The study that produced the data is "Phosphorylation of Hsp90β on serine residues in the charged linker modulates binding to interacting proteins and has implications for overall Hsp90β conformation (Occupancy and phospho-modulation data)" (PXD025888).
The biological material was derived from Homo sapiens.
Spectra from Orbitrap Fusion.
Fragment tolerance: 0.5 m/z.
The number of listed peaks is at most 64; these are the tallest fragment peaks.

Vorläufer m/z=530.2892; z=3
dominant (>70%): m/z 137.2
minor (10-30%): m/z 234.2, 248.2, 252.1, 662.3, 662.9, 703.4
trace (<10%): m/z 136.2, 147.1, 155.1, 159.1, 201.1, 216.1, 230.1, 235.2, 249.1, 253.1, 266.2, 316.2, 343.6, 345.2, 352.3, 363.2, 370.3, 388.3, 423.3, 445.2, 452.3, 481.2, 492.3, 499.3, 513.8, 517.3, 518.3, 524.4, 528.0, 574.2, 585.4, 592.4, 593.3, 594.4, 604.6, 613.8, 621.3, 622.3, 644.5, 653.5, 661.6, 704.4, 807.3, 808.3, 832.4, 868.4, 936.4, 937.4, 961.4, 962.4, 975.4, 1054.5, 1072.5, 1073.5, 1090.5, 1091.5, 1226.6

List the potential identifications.
EK(+8)PK(+8)EEEWEK(+8)PK(+8)
Assignment confidence: 0.99

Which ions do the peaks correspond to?
y1-H2O = 137.2, y1 = 155.1, imm. W = 159.1, y2-H2O = 234.2, b2-H2O = 248.2, y2 = 252.1, b2 = 266.2, b3-H2O = 345.2, b3 = 363.2, y3 = 388.3, y4 = 517.3, y9^2 = 613.8, y10^2 = 662.3, y5 = 703.4, y5 M+1 = 704.4, y6 = 832.4, b7-H2O = 868.4, y7 = 961.4, y7 M+1 = 962.4, b8-H2O = 1054.5, b8 = 1072.5, y8 = 1090.5, y8 M+1 = 1091.5, y9 = 1226.6

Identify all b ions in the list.
b2, b3 and b8.